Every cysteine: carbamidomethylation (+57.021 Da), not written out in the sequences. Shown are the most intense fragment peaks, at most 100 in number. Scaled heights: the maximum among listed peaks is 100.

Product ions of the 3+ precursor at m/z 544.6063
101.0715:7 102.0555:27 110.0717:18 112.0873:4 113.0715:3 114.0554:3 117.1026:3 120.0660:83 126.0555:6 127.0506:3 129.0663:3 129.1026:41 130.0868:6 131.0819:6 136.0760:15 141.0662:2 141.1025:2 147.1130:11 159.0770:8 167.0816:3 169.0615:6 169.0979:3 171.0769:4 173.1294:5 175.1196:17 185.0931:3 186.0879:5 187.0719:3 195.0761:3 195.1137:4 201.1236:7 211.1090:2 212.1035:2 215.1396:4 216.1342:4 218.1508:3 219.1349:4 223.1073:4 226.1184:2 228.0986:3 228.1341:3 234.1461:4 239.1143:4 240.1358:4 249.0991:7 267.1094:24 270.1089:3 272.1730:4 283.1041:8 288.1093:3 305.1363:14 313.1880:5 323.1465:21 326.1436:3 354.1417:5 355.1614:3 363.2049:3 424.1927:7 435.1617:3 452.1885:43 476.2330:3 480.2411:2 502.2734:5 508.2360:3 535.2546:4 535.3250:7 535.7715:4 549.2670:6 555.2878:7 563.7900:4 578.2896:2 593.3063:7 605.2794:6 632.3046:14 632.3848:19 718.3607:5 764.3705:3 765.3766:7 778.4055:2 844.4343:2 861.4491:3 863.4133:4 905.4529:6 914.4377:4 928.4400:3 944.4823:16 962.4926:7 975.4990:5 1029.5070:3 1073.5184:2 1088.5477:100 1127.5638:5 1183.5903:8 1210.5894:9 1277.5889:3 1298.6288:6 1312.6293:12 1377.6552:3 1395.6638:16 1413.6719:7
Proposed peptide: GQHEPSKPPPAGETVT (prob. 0.99)
Mods: none
Elemental formula: C70H110N20O25
Error: +1.2 ppm
Explained intensity: 37%
Cleavages seen: 9 of 15
Protein match: Coiled-coil domain-containing protein 86 (CCDC86, Q9H6F5)
Organism: Homo sapiens
Observed mass: 1630.797 Da
Termini: one end was not made by the enzyme
Fragment annotation:
immonium Q 101.0715
y1-H2O 102.0555
immonium H 110.0717
y1 120.0660
b2-NH3 169.0615
b2 186.0879
y2-H2O 201.1236
y2 219.1349
internal PAG 226.1184
b3-H2O 305.1363
internal PSK 313.1880
b3 323.1465
internal PAGE 355.1614
internal PPPA 363.2049
a4 424.1927
b4-NH3 435.1617
b4 452.1885
internal PPPAGE 549.2670
b11²⁺ 563.7900
b7 764.3705
b12 1183.5903
b13 1312.6293
b14-H2O 1395.6638
b14 1413.6719

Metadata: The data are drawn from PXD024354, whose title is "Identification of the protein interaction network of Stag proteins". Species sampled: Homo sapiens. The study maps chromatin-bound STAG1 (SA1) interaction partners in HCT116 cells with and without acute auxin-induced RAD21 (cohesin) degradation. SA1 immunoprecipitations from untreated, auxin-treated, control siRNA and SA1 siRNA cells, plus IgG mock pulldowns, were compared by label-free quantification in three biological replicates. Conditions of this sample: strain: HCT116 RAD21-mAID-mClover OsTIR1; material: chromatin-bound protein immunoprecipitate. enzyme=trypsin. MS/MS acquired on Q Exactive. Multiply charged fragments may be listed at their singly charged m/z, since the data were charge-deconvoluted.